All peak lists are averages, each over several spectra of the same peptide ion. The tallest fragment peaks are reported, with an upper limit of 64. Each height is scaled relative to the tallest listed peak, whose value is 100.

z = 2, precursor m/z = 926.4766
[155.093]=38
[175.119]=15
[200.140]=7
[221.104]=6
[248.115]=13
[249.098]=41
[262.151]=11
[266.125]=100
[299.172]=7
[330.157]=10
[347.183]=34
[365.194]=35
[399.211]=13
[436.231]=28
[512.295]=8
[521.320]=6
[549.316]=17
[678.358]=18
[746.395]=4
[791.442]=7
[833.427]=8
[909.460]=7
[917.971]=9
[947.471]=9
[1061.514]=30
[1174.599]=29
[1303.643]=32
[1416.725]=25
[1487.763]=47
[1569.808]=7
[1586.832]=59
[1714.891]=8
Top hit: HQVALEINNSSFLHSR, 99%
Mods: none
Monoisotopic mass: 1850.9387 Da
Matched intensity: 90%
Bonds covered: 14 of 15
From protein: Probable phosphatase YcdX (ycdX, P75914)
Taxon: Escherichia coli
Marked peaks:
m/z 175.12: y1
m/z 248.12: b2-H2O
m/z 249.10: b2-NH3
m/z 262.15: y2
m/z 266.13: b2
m/z 299.17: internal-QVA
m/z 347.18: b3-H2O
m/z 365.19: b3
m/z 399.21: y3
m/z 436.23: b4
m/z 512.30: y4
m/z 521.32: a5
m/z 549.32: b5
m/z 678.36: b6
m/z 746.40: y6
m/z 791.44: b7
m/z 833.43: y7
m/z 917.97: prec-NH3 2+
m/z 947.47: y8
m/z 1061.51: y9
m/z 1174.60: y10
m/z 1303.64: y11
m/z 1416.73: y12
m/z 1487.76: y13
m/z 1569.81: y14-NH3
m/z 1586.83: y14
m/z 1714.89: y15

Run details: Organism(s): Escherichia coli. Frag. method: HCD.